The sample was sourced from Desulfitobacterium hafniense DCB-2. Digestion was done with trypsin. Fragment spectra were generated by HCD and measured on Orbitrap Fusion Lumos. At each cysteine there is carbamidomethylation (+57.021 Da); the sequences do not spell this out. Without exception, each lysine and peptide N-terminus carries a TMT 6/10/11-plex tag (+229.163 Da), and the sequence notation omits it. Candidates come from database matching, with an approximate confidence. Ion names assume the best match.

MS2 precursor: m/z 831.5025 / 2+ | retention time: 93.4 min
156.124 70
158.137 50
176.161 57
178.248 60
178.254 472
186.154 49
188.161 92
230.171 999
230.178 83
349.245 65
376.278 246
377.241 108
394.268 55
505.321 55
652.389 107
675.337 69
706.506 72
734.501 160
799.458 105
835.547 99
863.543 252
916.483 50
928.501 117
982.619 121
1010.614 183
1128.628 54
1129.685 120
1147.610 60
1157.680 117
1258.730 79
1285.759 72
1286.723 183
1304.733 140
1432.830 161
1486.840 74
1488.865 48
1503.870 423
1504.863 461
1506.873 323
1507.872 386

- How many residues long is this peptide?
  7 residues long.

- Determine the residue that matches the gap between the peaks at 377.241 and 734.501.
  The match is lysine (K) with a TMT 6/10/11-plex tag: gap 357.260, residue mass 357.258.

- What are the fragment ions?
  - 376.278: y1 +K
- 505.321: y2 +E
- 652.389: y3 +F
- 799.458: y4 +F
- 928.501: y5 +E
- 1285.759: y6 +K
- 377.241: b1 +F
- 734.501: b2 +K
- 863.543: b3 +E
- 1010.614: b4 +F
- 1157.680: b5 +F
- 1286.723: b6 +E
- 349.245: a1
- 706.506: a2
- 835.547: a3
- 982.619: a4
- 1129.685: a5
- 1258.730: a6
- 230.171: intact tag

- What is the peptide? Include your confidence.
  1. FKEFFEK 0.99